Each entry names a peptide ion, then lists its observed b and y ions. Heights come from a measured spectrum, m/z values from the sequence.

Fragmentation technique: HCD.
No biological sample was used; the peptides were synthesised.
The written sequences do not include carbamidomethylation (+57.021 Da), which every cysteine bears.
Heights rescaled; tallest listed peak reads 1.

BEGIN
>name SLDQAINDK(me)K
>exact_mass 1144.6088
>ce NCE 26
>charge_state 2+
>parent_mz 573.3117
# mz Intensity Ion
147.11 0.080 y1+
201.12 0.410 b2+
289.22 0.530 y2+
316.15 0.230 b3+
404.25 0.060 y3+
415.74 0.380 y7++
444.21 0.120 b4+
473.25 1.000 y8++
515.25 0.200 b5+
518.29 0.330 y4+
529.80 0.160 y9++
628.33 0.090 b6+
631.38 0.440 y5+
702.41 0.500 y6+
830.47 0.250 y7+
857.40 0.160 b8+
945.50 0.730 y8+
999.51 0.020 b9+
END

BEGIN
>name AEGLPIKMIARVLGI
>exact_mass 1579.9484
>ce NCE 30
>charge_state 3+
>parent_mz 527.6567
# mz Intensity Ion
132.10 0.140 y1+
189.12 0.110 y2+
201.09 0.370 b2+
258.11 0.290 b3+
371.19 0.070 b4+
500.82 0.170 y9++
557.38 0.060 y5+
581.33 0.040 b6+
605.89 1.000 y11++
628.41 0.260 y6+
640.38 0.060 b12++
662.43 0.070 y12++
690.94 0.930 y13++
696.92 0.060 b13++
725.43 0.050 b14++
741.50 0.200 y7+
755.46 0.360 y14++
840.46 0.070 b8+
872.54 0.240 y8+
1000.63 0.140 y9+
END

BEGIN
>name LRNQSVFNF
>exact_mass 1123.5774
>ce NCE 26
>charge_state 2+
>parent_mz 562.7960
# mz Intensity Ion
166.09 0.360 y1+
270.19 0.040 b2+
280.13 0.480 y2+
300.17 0.030 b5++
349.70 0.050 b6++
384.24 0.020 b3+
423.24 0.060 b7++
427.20 0.200 y3+
480.26 0.130 b8++
512.29 0.080 b4+
526.27 0.010 y4+
599.33 0.150 b5+
613.30 0.010 y5+
698.39 1.000 b6+
845.46 0.800 b7+
959.51 0.310 b8+
END

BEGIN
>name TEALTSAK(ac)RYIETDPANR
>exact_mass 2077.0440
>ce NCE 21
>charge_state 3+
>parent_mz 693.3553
# mz Intensity Ion
231.10 0.310 b2+
302.13 0.290 b3+
415.22 0.130 b4+
457.25 0.280 y4+
500.77 0.070 b9++
516.27 0.060 b5+
572.28 0.070 y5+
582.31 0.170 b10++
617.81 0.090 y10++
638.85 0.190 b11++
673.33 0.170 y6+
674.34 0.030 b7+
702.87 0.110 y11++
703.37 0.220 b12++
738.38 0.170 y12++
753.89 0.080 b13++
781.90 0.450 y13++
802.37 0.340 y7+
811.41 0.160 b14++
832.42 1.000 y14++
888.97 0.390 y15++
915.45 0.130 y8+
924.48 1.000 y16++
989.01 0.020 y17++
END

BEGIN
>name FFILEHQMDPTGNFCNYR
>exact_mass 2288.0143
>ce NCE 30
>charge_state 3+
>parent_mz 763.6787
# mz Intensity Ion
175.12 0.220 y1+
295.14 1.000 b2+
338.18 0.070 y2+
408.23 0.220 b3+
452.23 0.200 y3+
564.75 0.410 y9++
612.26 0.560 y4+
759.32 0.400 y5+
787.41 0.070 b6+
820.34 0.180 y13++
873.37 0.290 y6+
915.47 0.210 b7+
930.39 0.910 y7+
941.40 0.080 y15++
997.95 0.300 y16++
1031.44 0.410 y8+
1046.51 0.220 b8+
1128.49 1.000 y9+
1161.54 0.670 b9+
1243.52 0.180 y10+
1374.56 0.080 y11+
END

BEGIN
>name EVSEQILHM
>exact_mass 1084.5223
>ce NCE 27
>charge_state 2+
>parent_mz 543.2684
# mz Intensity Ion
150.06 0.040 y1+
229.12 0.270 b2+
287.12 0.530 y2+
316.15 0.020 b3+
321.18 0.040 y5++
385.70 0.030 y6++
400.20 0.420 y3+
429.21 0.180 y7++
445.19 0.010 b4+
478.75 0.030 y8++
513.29 0.400 y4+
573.25 0.010 b5+
641.34 0.440 y5+
686.34 0.010 b6+
770.39 0.180 y6+
857.42 1.000 y7+
956.49 0.020 y8+
END

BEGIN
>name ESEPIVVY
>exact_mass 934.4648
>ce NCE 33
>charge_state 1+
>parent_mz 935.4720
# mz Intensity Ion
182.08 0.113 y1+
217.08 0.282 b2+
281.15 0.183 y2+
346.12 0.563 b3+
380.22 0.113 y3+
443.18 0.408 b4+
493.30 0.056 y4+
556.26 1.000 b5+
590.35 0.479 y5+
655.33 0.873 b6+
754.40 0.211 b7+
END

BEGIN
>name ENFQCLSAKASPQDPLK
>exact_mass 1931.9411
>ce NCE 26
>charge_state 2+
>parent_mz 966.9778
# mz Intensity Ion
147.11 0.060 y1+
244.09 0.050 b2+
357.25 1.000 y3+
391.16 0.020 b3+
472.28 0.090 y4+
519.22 0.050 b4+
679.25 0.080 b5+
697.39 0.330 y6+
707.87 0.060 y13++
771.90 0.120 y14++
784.42 0.240 y7+
792.33 0.090 b6+
845.44 0.210 y15++
855.46 0.270 y8+
879.37 0.030 b7+
893.93 0.030 b16++
902.46 0.140 y16++
950.40 0.080 b8+
983.55 0.200 y9+
1054.59 0.150 y10+
1141.62 0.310 y11+
1149.54 0.120 b10+
1236.57 0.180 b11+
1254.71 0.120 y12+
1414.74 0.150 y13+
1461.68 0.020 b13+
1542.79 0.020 y14+
1576.71 0.390 b14+
END

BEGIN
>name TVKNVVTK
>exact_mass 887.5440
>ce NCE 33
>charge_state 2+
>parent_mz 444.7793
# mz Intensity Ion
147.11 0.540 y1+
201.12 0.220 b2+
222.13 0.100 b4++
248.16 0.030 y2+
329.22 0.100 b3+
344.72 0.280 y6++
347.23 0.230 y3+
443.26 0.210 b4+
446.30 0.150 y4+
542.33 0.550 b5+
560.34 0.610 y5+
688.44 1.000 y6+
742.45 0.030 b7+
END